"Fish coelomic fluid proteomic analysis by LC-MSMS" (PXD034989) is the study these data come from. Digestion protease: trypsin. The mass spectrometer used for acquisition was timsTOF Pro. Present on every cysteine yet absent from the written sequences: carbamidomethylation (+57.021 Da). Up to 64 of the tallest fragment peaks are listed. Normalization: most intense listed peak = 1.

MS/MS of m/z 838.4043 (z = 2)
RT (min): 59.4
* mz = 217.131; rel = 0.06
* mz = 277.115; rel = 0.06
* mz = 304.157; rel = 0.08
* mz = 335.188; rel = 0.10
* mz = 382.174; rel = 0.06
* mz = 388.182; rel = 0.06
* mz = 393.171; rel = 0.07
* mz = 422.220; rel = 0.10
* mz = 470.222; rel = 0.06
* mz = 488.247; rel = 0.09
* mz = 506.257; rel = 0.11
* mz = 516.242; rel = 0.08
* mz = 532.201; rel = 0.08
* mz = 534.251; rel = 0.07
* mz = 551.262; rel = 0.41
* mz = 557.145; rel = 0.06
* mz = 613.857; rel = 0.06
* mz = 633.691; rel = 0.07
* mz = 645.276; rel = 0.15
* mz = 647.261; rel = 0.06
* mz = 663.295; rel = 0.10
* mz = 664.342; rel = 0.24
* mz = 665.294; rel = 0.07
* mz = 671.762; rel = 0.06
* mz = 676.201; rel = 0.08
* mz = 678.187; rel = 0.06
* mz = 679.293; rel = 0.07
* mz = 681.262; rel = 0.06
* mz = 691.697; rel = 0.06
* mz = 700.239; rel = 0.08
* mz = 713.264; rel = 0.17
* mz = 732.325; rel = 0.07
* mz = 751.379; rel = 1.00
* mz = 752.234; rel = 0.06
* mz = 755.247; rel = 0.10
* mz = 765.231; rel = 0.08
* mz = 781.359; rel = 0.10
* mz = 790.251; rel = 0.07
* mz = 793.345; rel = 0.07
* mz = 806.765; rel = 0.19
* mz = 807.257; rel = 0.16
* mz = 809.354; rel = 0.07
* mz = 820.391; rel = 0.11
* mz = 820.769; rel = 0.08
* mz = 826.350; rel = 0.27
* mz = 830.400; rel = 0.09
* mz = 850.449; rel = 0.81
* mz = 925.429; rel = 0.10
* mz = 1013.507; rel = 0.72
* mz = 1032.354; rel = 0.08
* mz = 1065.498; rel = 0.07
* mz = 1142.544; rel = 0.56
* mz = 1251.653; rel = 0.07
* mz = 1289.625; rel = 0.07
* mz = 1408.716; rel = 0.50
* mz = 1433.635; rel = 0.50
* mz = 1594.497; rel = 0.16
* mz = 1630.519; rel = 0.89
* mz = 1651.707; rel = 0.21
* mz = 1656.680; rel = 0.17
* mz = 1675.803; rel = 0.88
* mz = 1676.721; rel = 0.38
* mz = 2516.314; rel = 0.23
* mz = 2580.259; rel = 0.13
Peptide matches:
#1 LEGSFEYVSIESSTK, very strong
PTMs: none | Theoretical neutral mass: 1674.7988 Da | Share of listed intensity explained: 42% | Backbone bonds with an ion: 9 of 14 | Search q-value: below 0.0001 | Protein match: Apolipoprotein B (apobb.1, A0A8C9X489) | Precursor neutral mass: 1674.794 Da
Marked peaks:
* mz = 217.131; rel = 0.06; ann = ?
* mz = 277.115; rel = 0.06; ann = int. FE
* mz = 304.157; rel = 0.08; ann = ?
* mz = 335.188; rel = 0.10; ann = y3
* mz = 382.174; rel = 0.06; ann = ?
* mz = 388.182; rel = 0.06; ann = ?
* mz = 393.171; rel = 0.07; ann = ?
* mz = 422.220; rel = 0.10; ann = y4
* mz = 470.222; rel = 0.06; ann = ?
* mz = 488.247; rel = 0.09; ann = ?
* mz = 506.257; rel = 0.11; ann = a5
* mz = 516.242; rel = 0.08; ann = b5-18
* mz = 532.201; rel = 0.08; ann = ?
* mz = 534.251; rel = 0.07; ann = b5
* mz = 551.262; rel = 0.41; ann = y5
* mz = 557.145; rel = 0.06; ann = ?
* mz = 613.857; rel = 0.06; ann = ?
* mz = 633.691; rel = 0.07; ann = ?
* mz = 645.276; rel = 0.15; ann = b6-18
* mz = 647.261; rel = 0.06; ann = ?
* mz = 663.295; rel = 0.10; ann = b6
* mz = 664.342; rel = 0.24; ann = y6
* mz = 665.294; rel = 0.07; ann = ?
* mz = 671.762; rel = 0.06; ann = ?
* mz = 676.201; rel = 0.08; ann = ?
* mz = 678.187; rel = 0.06; ann = ?
* mz = 679.293; rel = 0.07; ann = ?
* mz = 681.262; rel = 0.06; ann = ?
* mz = 691.697; rel = 0.06; ann = ?
* mz = 700.239; rel = 0.08; ann = ?
* mz = 713.264; rel = 0.17; ann = ?
* mz = 732.325; rel = 0.07; ann = ?
* mz = 751.379; rel = 1.00; ann = y7
* mz = 752.234; rel = 0.06; ann = ?
* mz = 755.247; rel = 0.10; ann = ?
* mz = 765.231; rel = 0.08; ann = ?
* mz = 781.359; rel = 0.10; ann = ?
* mz = 790.251; rel = 0.07; ann = ?
* mz = 793.345; rel = 0.07; ann = ?
* mz = 806.765; rel = 0.19; ann = ?
* mz = 807.257; rel = 0.16; ann = ?
* mz = 809.354; rel = 0.07; ann = ?
* mz = 820.391; rel = 0.11; ann = ?
* mz = 820.769; rel = 0.08; ann = ?
* mz = 826.350; rel = 0.27; ann = b7
* mz = 830.400; rel = 0.09; ann = ?
* mz = 850.449; rel = 0.81; ann = y8
* mz = 925.429; rel = 0.10; ann = b8
* mz = 1013.507; rel = 0.72; ann = y9
* mz = 1032.354; rel = 0.08; ann = ?
* mz = 1065.498; rel = 0.07; ann = ?
* mz = 1142.544; rel = 0.56; ann = y10
* mz = 1251.653; rel = 0.07; ann = ?
* mz = 1289.625; rel = 0.07; ann = y11
* mz = 1408.716; rel = 0.50; ann = ?
* mz = 1433.635; rel = 0.50; ann = ?
* mz = 1594.497; rel = 0.16; ann = ?
* mz = 1630.519; rel = 0.89; ann = ?
* mz = 1651.707; rel = 0.21; ann = ?
* mz = 1656.680; rel = 0.17; ann = ?
* mz = 1675.803; rel = 0.88; ann = ?
* mz = 1676.721; rel = 0.38; ann = ?
* mz = 2516.314; rel = 0.23; ann = ?
* mz = 2580.259; rel = 0.13; ann = ?